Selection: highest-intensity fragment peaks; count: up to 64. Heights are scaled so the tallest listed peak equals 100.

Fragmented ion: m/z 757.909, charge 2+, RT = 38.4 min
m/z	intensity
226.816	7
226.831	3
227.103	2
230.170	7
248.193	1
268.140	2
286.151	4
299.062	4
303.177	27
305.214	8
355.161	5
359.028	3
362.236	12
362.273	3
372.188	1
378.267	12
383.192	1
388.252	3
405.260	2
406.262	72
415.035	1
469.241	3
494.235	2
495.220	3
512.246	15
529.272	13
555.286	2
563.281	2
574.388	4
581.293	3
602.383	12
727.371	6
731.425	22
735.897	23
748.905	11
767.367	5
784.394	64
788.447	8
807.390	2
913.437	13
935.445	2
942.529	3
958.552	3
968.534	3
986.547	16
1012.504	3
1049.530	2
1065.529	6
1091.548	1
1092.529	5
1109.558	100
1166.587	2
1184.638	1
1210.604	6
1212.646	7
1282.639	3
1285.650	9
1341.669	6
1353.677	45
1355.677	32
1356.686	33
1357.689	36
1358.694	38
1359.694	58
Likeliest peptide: [TMTpro]-TPVEGPTPEQR (0.99)
Modifications: a TMTpro tag on the N-terminus
Molecular formula: C59[13C]7H108N16[15N]2O22
Cleavages seen: 7 of 10
Protein's organism: Bdellovibrio bacteriovorus
Neutral mass: 1513.803 Da
What each peak is:
y10+	1109.56
b1+	406.26
y7+	784.39
y2+	303.18
b4+	731.43
b7+	986.55
y4-NH3+	512.25
y8+	913.44
y4+	529.27
b3+	602.38
a1+	378.27
precursor-H2O++	748.91
whole tag	305.21
b5+	788.45
b9+	1212.65
y6+	727.37
y7-NH3+	767.37
y10-NH3+	1092.53
int PEQ	355.16
y2-NH3+	286.15
a3+	574.39
y9+	1012.50
a7+	958.55
int PVEGPT	581.29
b7-H2O+	968.53
int PE	227.10
y10++	555.29
int PVEG	383.19
y10-H2O+	1091.55

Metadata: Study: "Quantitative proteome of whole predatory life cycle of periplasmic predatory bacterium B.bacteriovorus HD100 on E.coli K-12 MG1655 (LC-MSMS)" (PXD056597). The sample originates from Bdellovibrio bacteriovorus HD100. Sample conditions: strain: HD100 and K-12 MG1655; material: cell pellet; genotype: wild type; medium: Ca/HEPES buffer. Digestion was done with trypsin. Which instrument? Orbitrap Fusion Lumos.